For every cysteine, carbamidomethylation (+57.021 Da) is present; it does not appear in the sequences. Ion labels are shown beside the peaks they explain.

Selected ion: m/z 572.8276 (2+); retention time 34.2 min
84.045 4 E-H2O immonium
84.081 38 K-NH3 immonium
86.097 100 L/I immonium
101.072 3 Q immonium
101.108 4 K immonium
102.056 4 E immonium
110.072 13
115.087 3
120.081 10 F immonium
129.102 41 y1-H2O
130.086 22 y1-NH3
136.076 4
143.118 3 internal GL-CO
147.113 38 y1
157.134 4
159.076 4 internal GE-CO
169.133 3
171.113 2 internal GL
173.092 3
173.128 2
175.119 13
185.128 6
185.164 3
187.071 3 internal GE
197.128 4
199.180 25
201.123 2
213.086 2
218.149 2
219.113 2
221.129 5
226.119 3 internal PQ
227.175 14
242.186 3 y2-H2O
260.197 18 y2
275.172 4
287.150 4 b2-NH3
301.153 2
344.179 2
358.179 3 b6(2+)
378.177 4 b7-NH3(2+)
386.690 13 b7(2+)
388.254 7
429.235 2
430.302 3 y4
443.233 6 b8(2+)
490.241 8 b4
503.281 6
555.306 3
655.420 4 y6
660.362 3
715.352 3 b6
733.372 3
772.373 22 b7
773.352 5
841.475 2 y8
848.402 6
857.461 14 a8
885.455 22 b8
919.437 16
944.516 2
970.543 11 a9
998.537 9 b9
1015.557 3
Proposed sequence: FRGEPQGLLK
Confidence: very strong, 99%
Also possible: none in contention
Molecular formula: C52H85N15O14; Monoisotopic mass: 1143.6400 Da; Precursor error: +0.5 ppm; Matched intensity: 71%; Bonds covered: 6 of 9; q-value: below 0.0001
Likely interfering peptide: LLADTEDGLAK (2+), giving y2 218.149, b2 227.175, y4 388.254, y5 503.281, y7 733.372, y8 848.402, y9 919.437

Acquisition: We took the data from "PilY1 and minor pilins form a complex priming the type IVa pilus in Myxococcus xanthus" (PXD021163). The analysed material came from Myxococcus xanthus DK 1622. The sample: strain: DK1622 derivative. Digest: trypsin. The peptides were measured on Q Exactive.